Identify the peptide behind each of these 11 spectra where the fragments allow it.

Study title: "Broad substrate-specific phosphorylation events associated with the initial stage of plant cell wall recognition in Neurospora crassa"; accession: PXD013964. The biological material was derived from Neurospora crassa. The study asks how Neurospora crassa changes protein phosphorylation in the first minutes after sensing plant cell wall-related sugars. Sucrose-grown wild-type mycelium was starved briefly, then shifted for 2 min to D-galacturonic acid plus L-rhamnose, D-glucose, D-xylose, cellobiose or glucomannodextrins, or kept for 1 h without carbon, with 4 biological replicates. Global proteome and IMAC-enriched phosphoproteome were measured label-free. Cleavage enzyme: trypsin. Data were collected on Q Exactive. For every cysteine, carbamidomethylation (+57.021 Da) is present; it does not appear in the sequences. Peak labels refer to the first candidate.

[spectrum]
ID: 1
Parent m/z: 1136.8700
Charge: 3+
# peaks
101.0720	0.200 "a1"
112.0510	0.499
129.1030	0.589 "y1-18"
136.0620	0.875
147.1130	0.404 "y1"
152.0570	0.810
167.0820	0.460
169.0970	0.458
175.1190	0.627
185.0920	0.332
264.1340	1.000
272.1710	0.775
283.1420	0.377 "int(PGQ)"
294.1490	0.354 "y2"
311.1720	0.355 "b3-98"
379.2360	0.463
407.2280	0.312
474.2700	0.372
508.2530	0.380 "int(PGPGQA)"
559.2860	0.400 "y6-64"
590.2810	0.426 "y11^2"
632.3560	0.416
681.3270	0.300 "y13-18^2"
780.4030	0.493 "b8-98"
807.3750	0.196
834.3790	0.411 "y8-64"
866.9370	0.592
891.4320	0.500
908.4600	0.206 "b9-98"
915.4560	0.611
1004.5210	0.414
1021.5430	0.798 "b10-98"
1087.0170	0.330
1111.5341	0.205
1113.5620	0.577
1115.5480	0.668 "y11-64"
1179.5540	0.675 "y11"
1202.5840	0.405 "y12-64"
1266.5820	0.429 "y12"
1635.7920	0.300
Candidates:
* QLS(+79.97)IGNGQQIPGPGQASQTSLSPAIM(+15.99)QGGSQM(+15.99)K | 80%

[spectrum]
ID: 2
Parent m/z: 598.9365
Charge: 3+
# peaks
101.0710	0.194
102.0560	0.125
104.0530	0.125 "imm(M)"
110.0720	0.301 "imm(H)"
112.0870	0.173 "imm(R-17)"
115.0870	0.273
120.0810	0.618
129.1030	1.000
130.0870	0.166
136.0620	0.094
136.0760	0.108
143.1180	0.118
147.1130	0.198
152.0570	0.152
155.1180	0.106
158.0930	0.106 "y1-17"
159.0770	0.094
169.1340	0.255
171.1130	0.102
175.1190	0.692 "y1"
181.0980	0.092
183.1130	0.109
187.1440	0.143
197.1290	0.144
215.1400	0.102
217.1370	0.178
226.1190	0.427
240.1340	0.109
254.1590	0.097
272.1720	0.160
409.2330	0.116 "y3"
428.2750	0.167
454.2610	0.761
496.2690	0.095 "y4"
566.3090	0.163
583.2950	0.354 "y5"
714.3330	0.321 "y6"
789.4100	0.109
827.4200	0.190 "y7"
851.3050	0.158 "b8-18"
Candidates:
* NRSAS(+79.97)DGTVLMSSPHR | 50%
* NRS(+79.97)ASDGTVLMSSPHR | 30%
Localization is not certain.

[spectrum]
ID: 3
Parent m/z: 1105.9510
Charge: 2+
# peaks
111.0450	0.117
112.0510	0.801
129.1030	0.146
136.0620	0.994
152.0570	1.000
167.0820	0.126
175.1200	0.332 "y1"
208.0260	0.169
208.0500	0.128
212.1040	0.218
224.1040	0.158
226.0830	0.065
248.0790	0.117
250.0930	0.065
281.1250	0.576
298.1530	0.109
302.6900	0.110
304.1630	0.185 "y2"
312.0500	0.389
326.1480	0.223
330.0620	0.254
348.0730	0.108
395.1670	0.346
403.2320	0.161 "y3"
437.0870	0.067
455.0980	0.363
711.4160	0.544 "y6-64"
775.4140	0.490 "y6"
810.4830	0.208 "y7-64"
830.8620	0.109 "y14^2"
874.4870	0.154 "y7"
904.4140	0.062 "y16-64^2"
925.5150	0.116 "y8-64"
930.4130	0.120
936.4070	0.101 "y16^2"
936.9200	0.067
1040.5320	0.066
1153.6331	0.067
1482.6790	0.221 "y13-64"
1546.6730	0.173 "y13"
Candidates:
* ATS(+79.97)PNNPDDDDDVPM(+15.99)KVER | 75%
* AT(+79.97)SPNNPDDDDDVPM(+15.99)KVER | 15%
Localization is not certain.

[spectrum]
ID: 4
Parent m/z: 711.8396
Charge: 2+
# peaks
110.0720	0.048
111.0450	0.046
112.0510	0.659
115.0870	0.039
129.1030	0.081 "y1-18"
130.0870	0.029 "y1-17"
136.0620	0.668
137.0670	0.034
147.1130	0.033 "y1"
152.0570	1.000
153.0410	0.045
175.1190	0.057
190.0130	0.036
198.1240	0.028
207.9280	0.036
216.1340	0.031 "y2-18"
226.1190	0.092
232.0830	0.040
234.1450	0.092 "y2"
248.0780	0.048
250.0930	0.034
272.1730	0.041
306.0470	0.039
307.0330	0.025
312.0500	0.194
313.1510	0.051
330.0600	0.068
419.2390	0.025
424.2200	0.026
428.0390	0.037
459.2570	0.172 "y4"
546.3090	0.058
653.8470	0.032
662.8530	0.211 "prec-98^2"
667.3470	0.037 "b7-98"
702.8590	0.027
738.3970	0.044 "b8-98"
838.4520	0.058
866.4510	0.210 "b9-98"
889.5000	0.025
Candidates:
* S(+79.97)RAPSSVAQPQSK | 40%
* SRAPSS(+79.97)VAQPQSK | 25%
* SRAPS(+79.97)SVAQPQSK | 20%
Localization is not certain.

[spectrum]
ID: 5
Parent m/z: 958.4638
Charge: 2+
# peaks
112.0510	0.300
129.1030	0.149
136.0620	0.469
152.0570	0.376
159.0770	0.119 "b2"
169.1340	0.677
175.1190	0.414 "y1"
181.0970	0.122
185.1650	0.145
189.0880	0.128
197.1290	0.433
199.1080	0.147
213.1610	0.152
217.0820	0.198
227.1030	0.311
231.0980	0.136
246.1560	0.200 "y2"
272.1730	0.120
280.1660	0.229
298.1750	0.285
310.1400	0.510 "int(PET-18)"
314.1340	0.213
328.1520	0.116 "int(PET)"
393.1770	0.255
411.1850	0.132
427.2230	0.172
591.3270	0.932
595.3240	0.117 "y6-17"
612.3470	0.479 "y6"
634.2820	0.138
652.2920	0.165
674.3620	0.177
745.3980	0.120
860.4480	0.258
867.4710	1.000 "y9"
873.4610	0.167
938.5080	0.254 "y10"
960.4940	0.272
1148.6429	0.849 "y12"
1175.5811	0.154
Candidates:
* AST(+79.97)PETTPLAPASPPATAR | 35%
* ASTPETT(+79.97)PLAPASPPATAR | 35%
* ASTPET(+79.97)TPLAPASPPATAR | 20%
Localization is not certain.

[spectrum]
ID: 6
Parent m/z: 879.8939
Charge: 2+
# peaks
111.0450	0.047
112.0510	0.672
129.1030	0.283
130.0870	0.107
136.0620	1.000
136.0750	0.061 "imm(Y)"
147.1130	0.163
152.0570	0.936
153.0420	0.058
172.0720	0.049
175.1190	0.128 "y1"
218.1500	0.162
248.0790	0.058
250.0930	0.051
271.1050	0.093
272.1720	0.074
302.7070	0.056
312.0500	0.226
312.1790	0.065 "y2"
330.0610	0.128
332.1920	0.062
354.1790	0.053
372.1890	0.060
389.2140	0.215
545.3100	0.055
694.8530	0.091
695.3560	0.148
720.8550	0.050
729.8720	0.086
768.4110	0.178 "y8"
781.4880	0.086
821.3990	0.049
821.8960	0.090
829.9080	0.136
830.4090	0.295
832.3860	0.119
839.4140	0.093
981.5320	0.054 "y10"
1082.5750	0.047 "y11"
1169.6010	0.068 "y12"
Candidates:
* YS(+79.97)STASTNVGSAAAVHR | 35%
* YSS(+79.97)TASTNVGSAAAVHR | 30%
* YSST(+79.97)ASTNVGSAAAVHR | 25%
Localization is not certain.

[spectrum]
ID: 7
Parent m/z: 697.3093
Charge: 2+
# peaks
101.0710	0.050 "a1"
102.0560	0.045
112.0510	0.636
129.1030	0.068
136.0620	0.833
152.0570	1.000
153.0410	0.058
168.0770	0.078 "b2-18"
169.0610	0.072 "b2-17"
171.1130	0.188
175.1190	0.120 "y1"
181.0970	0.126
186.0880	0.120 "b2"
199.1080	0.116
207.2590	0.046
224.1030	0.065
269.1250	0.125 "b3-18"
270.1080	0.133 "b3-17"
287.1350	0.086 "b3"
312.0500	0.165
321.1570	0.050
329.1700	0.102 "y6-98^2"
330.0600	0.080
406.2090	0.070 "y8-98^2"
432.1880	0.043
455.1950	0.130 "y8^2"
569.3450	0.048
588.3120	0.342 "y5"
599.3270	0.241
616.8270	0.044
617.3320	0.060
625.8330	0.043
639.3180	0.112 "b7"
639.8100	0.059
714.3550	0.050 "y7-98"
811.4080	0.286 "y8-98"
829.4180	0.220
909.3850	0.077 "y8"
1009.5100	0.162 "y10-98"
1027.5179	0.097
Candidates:
* QGTPTPGS(+79.97)PSTQR | 99%

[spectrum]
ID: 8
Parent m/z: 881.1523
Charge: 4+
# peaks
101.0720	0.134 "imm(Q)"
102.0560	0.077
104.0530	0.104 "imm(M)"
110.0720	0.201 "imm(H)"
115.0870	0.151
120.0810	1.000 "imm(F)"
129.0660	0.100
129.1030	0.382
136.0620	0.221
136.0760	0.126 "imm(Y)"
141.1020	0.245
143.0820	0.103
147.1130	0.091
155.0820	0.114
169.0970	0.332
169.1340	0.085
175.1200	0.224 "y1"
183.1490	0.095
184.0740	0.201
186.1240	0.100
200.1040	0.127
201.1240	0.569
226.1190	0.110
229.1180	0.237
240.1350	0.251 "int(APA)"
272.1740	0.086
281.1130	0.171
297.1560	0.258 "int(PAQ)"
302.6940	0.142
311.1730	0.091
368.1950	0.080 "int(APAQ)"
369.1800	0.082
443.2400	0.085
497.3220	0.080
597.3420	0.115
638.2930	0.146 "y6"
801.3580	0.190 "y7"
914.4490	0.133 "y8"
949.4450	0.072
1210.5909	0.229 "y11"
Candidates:
* RKS(+79.97)STFIDGIHDVTDQDNMAPAQLYSTMSGR | 20%
* RKSS(+79.97)TFIDGIHDVTDQDNMAPAQLYSTMSGR | 20%
* RKSST(+79.97)FIDGIHDVTDQDNMAPAQLYSTMSGR | 10%
* RKSSTFIDGIHDVT(+79.97)DQDNMAPAQLYSTMSGR | 5%
Localization is not certain.

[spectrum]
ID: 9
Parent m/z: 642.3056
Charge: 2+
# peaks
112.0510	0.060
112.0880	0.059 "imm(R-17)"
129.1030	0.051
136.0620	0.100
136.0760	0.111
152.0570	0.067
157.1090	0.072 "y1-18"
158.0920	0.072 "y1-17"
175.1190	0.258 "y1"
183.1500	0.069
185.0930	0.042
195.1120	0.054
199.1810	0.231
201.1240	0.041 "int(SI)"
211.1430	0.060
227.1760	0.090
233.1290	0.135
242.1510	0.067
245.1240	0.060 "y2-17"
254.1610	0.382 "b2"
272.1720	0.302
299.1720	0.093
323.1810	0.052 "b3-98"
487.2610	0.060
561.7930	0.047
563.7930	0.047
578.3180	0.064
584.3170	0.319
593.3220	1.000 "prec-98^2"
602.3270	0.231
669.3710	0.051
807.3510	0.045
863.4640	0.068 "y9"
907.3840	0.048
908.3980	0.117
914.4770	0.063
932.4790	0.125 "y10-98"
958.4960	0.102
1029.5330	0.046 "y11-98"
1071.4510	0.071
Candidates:
* RPS(+79.97)TASIASASR | 80%

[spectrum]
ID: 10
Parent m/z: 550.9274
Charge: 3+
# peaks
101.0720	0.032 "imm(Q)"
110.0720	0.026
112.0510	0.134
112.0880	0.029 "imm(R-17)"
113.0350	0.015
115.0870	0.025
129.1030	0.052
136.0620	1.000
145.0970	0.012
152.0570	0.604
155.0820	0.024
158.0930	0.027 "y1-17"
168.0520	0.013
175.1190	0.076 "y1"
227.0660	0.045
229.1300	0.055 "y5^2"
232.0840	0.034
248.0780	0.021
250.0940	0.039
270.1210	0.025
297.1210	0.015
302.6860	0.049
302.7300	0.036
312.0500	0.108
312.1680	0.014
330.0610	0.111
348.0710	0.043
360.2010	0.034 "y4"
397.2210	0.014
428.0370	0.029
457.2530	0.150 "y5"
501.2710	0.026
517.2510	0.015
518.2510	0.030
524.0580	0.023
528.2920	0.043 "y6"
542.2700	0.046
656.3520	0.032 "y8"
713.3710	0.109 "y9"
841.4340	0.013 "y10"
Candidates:
* RKS(+79.97)DATAQGGAAPGAGR | 45%
* RKSDAT(+79.97)AQGGAAPGAGR | 40%
Localization is not certain.

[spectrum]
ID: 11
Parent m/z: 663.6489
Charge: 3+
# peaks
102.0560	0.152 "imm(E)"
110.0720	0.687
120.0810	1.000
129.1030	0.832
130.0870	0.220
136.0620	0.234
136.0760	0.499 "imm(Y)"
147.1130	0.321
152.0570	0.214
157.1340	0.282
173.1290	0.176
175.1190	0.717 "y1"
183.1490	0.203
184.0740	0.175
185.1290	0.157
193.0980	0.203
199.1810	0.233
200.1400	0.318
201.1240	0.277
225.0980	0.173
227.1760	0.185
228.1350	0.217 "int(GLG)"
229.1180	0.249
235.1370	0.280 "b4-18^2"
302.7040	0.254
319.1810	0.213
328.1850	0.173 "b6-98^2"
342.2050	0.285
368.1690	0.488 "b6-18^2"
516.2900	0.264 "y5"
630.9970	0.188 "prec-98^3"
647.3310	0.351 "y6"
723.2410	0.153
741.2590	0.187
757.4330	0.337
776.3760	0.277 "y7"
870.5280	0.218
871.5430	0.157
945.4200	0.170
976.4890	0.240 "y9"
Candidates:
* RRSSVS(+79.97)PYSLEMGLGNR | 40%
* RRSS(+79.97)VSPYSLEMGLGNR | 25%
* RRS(+79.97)SVSPYSLEMGLGNR | 20%
Localization is not certain.